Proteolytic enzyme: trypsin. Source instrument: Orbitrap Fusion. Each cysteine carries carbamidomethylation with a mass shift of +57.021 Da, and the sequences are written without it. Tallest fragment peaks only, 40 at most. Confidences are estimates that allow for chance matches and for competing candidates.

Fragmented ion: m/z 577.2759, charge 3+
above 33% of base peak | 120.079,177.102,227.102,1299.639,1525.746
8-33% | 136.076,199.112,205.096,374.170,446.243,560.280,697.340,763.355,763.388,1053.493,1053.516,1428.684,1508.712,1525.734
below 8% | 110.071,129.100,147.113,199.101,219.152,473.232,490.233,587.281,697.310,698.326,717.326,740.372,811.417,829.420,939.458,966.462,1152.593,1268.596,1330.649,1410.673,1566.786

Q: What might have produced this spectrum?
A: GFPEFVNELHNNGQK
Match confidence: confident

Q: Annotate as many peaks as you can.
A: a2 = 177.102 | y11 = 1299.639 | immonium F = 120.079 | int(PE) = 227.102 | y9 = 1053.516 | y13 = 1525.734 | y6 = 697.340 | y12 = 1428.684 | int(FPE) = 374.170 | y13++ = 763.388 | y5 = 560.280 | y13-NH3 = 1508.712 | b2 = 205.096 | y4 = 446.243 | y10 = 1152.593 | y8 = 939.458 | y1 = 147.113 | y12-H2O = 1410.673 | immonium H = 110.071 | int(EFVN) = 490.233 | int(PEFVN) = 587.281